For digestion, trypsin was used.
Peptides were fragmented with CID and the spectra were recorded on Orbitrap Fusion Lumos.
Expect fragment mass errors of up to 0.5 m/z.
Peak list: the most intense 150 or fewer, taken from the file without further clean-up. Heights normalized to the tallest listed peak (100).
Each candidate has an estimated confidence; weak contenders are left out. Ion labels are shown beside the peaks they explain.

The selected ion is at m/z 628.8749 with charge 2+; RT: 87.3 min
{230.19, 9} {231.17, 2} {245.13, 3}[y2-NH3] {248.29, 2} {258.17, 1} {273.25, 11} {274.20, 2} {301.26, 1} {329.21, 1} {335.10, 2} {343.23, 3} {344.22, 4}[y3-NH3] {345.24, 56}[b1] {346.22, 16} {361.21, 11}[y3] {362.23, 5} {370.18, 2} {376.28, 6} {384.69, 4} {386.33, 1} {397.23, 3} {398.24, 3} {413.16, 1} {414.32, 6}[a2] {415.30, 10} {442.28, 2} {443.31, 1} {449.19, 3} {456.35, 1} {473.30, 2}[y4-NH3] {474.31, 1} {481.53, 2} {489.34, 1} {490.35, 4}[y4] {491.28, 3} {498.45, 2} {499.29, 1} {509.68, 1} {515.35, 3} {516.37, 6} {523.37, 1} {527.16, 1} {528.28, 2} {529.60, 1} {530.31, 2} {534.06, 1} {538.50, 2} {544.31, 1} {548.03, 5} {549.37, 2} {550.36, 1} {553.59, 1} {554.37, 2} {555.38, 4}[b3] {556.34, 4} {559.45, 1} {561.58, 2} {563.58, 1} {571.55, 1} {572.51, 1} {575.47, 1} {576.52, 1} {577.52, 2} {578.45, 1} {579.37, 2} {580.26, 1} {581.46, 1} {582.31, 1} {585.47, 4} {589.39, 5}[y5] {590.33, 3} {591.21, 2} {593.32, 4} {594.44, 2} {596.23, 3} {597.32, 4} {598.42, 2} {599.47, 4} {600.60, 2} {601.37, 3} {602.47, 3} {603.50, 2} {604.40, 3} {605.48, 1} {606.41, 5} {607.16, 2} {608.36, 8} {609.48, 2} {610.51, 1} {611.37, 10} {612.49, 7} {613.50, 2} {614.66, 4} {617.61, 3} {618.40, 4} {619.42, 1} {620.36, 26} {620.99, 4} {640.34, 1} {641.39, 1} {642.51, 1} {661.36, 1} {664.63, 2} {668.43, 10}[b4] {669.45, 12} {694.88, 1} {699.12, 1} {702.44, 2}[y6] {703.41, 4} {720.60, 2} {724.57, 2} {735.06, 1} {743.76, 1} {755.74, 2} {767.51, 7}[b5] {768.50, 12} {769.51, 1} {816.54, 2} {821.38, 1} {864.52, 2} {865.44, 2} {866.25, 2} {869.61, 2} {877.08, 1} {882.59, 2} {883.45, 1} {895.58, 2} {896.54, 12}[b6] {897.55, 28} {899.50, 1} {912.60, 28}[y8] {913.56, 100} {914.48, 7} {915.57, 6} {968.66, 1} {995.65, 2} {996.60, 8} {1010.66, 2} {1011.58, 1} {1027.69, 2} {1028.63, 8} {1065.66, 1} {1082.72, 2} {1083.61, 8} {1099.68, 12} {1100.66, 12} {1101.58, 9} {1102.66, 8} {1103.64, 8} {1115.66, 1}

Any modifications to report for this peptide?
Yes. Modification entry: a TMT 6/10/11-plex tag on the N-terminus.

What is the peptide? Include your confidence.
1. [TMT6plex]-DPLLVEVSR (prob. 0.99)

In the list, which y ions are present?
y3, y4, y5, y6 and y8.

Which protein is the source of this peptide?
Zinc finger protein 318 (ZNF318, Q5VUA4), residues 939 to 947.

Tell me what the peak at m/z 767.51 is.
m/z: 767.51 | Ion: b5 | Description: the first 5 residues (DPLLV), charge 1+

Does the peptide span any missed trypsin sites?
None were missed.